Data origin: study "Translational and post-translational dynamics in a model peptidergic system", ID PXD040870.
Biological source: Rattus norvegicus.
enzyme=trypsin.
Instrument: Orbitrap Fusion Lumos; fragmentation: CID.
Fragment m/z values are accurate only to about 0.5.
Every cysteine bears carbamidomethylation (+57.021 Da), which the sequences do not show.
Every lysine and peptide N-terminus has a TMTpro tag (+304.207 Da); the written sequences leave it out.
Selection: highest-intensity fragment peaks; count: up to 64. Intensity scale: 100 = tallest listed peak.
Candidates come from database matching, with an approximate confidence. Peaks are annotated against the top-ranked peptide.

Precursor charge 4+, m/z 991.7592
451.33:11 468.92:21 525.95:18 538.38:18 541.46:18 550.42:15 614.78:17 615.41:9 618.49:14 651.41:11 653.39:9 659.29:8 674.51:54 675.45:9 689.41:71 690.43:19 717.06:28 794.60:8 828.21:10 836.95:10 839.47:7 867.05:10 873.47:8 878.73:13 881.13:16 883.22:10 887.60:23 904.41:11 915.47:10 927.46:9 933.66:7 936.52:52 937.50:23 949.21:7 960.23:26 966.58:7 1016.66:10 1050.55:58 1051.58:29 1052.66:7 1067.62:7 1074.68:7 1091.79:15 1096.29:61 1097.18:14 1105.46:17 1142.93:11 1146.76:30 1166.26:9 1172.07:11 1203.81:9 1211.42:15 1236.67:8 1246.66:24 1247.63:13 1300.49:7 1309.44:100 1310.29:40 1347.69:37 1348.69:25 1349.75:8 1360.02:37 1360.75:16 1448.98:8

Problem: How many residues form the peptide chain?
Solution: Its length is 32 residues.

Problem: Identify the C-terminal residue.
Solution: Lysine [K].

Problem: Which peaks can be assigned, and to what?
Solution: 451.33 is y1 | 468.92 is y6(2+) | 525.95 is y7(2+) | 538.38 is y2 | 618.49 is b3 | 653.39 is y3 | 674.51 is b10(2+) | 689.41 is b4 | 690.43 is b4+i | 839.47 is y5 | 883.22 is y14(2+) | 887.60 is b14(2+) or a6 | 915.47 is b6 | 936.52 is y6 | 937.50 is y6+i | 1016.66 is b7 | 1050.55 is y7 | 1051.58 is y7+i | 1091.79 is b18-H2O(2+) | 1096.29 is y18(2+) | 1146.76 is y19(2+) | 1211.42 is y20(2+) | 1236.67 is y9 | 1246.66 is b9 | 1247.63 is b9+i | 1309.44 is y22(2+) | 1347.69 is b10 | 1348.69 is b10+i | 1360.02 is y23(2+) | 1448.98 is b25-H2O(2+)

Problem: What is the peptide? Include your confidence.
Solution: AELAPETTETPVETPETVQATDLSVNPGEDSK
Assignment confidence: 99%
Lower-ranked matches: -

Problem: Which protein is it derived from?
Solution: Proline-rich transmembrane protein 2 (Prrt2, D3ZFB6), residues 65 to 96.

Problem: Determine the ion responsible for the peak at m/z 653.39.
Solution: m/z 653.39 represents y3, namely the last 3 residues (DSK), charge 1+.